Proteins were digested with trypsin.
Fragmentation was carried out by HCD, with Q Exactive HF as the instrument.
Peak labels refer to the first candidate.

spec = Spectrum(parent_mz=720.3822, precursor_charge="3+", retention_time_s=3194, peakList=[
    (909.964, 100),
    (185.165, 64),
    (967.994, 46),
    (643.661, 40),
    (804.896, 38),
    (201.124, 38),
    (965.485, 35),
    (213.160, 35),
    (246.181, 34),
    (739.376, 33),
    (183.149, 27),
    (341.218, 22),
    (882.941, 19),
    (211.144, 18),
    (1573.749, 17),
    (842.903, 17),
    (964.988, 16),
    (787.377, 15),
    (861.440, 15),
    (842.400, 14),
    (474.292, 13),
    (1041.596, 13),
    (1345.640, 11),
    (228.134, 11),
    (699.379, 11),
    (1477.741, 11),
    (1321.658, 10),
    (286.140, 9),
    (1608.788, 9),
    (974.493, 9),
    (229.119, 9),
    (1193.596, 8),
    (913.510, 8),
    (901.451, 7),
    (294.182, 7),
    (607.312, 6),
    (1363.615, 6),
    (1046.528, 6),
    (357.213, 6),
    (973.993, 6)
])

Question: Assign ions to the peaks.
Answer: y2 +VK 246.181; y4 +VE 474.292; y8 1046.528; y9 +F 1193.596; y10 +Q 1321.658; y12 +GV 1477.741; y12++ 739.376; y13 +M 1608.788; y13++ 804.896; y14++ +I 861.440; y15++ +P 909.964; y16++ +Q 973.993; b2 +IV 213.160; b3 +Q 341.218; y3-H2O 357.213; y15-NH3++ 901.451; y16-H2O++ 964.988; y16-NH3++ 965.485; a2 185.165; int. PI-CO 183.149; int. VE-CO 201.124; int. PI 211.144; int. VQ 228.134; int. VE 229.119; y16++ 13C 974.493

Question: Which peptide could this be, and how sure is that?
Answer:
  IVQPIMGVQFWRDDVEVK [confident, 99%]

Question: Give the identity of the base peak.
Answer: That peak, m/z 909.964, is y15++: the last 15 residues (PIMGVQFWRDDVEVK), charge 2+.

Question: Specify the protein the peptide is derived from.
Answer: Argininosuccinate synthase (argG, Q0JY61), residues 216 to 233.

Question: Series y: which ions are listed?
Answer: y2, y4, y8, y9, y10, y12, y13, y14, y15 and y16.